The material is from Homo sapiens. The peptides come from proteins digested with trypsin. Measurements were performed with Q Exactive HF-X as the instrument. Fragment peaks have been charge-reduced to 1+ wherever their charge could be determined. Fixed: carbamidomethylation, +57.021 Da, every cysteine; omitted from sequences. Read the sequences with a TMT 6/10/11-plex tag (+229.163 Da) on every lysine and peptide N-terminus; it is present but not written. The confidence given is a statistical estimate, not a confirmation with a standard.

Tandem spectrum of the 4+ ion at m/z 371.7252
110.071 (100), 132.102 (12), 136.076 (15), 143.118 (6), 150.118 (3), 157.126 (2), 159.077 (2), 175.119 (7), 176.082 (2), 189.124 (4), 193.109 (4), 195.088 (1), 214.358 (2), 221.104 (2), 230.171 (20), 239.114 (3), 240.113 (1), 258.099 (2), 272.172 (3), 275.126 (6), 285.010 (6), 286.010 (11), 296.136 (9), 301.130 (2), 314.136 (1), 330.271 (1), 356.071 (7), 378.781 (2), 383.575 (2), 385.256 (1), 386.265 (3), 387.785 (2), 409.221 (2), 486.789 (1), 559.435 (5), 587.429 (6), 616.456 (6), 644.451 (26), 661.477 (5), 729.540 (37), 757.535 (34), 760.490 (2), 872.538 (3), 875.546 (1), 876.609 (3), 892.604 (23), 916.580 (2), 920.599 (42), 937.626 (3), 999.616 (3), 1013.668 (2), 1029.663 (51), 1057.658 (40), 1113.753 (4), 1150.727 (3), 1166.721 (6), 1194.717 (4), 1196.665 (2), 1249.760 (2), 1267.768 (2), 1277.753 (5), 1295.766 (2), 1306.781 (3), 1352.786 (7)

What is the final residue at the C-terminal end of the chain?
Leucine or isoleucine, i.e. L/I.

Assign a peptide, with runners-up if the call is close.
{"KGIYHHTGL": "99%"}

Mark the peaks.
  110.071 immonium H
  1029.663 a5
  920.599 b4
  1057.658 b5
  729.540 a3
  757.535 b3
  644.451 b2
  892.604 a4
  230.171 whole tag
  136.076 immonium Y
  132.102 y1
  296.136 internal HTG
  1352.786 b8
  616.456 a2
  1166.721 a6
  587.429 b1
  275.126 internal HH
  1277.753 b7-H2O
  559.435 a1
  1194.717 b6
  189.124 y2
  239.114 internal HT
  1267.768 a7
  221.104 internal HT-H2O
  1295.766 b7
  159.077 internal TG
  301.130 internal YH
  409.221 y4-H2O